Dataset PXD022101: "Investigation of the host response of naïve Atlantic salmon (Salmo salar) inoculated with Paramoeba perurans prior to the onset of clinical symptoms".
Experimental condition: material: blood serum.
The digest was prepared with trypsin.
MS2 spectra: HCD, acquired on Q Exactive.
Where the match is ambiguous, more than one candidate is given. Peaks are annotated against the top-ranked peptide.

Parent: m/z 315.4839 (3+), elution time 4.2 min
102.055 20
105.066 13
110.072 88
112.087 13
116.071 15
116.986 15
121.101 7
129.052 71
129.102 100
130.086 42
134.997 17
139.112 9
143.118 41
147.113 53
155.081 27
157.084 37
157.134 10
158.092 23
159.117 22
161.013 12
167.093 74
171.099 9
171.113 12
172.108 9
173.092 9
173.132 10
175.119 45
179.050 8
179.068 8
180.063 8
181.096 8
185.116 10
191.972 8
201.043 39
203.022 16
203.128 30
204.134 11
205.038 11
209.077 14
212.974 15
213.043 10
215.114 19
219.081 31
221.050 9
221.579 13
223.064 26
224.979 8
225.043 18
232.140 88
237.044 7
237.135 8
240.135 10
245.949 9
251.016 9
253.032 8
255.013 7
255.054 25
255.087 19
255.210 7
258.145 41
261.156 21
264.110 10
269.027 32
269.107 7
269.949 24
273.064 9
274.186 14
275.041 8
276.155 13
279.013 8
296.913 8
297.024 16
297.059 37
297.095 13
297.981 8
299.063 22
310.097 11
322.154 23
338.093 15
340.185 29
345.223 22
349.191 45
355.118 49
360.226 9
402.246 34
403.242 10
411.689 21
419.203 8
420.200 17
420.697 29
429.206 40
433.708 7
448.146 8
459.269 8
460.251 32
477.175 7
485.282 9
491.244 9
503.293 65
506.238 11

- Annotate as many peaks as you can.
  175.119: y1 | 232.140: y2 | 345.223: y3 | 402.246: y4 | 503.293: y5 | 349.191: y6^2+ | 429.206: y7^2+ | 221.579: b3^2+ | 158.092: y1-17 | 215.114: y2-17 | 485.282: y5-18 | 340.185: y6-18^2+ | 420.200: y7-18^2+ | 420.697: y7-17^2+ | 110.072: imm. H | 112.087: imm. R-17

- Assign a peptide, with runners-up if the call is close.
  SC[+57.0215]H[+57.0215]TGLGR
ID confidence: 90%

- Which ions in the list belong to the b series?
  b3.